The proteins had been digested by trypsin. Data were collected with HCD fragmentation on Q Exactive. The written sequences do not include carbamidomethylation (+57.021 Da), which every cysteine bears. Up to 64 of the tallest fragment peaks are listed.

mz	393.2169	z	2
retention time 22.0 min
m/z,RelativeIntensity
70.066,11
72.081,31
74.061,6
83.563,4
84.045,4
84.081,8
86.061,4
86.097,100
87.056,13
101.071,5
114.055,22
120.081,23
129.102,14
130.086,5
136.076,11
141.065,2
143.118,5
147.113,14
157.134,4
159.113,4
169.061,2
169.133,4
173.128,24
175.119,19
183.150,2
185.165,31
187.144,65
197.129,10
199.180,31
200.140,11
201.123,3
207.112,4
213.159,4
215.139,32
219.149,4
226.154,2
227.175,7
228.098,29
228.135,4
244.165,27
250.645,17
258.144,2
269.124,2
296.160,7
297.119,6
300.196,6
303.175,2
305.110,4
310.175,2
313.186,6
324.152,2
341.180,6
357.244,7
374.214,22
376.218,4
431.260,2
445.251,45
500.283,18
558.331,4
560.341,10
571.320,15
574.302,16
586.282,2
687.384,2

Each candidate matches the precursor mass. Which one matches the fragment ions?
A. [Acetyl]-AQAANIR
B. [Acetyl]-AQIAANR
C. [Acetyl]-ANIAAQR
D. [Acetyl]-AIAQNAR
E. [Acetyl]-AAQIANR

Best fit: C

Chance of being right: 0.99
Fragment assignments: 86.097 = immonium L/I, 445.251 = y4, 228.098 = b2, 114.055 = b1, 374.214 = y3, 175.119 = y1, 87.056 = immonium N, 313.186 = a3, 341.180 = b3, 101.071 = immonium Q, 558.331 = y5, 84.045 = immonium Q-NH3, 86.061 = a1, 303.175 = y2, 324.152 = b3-NH3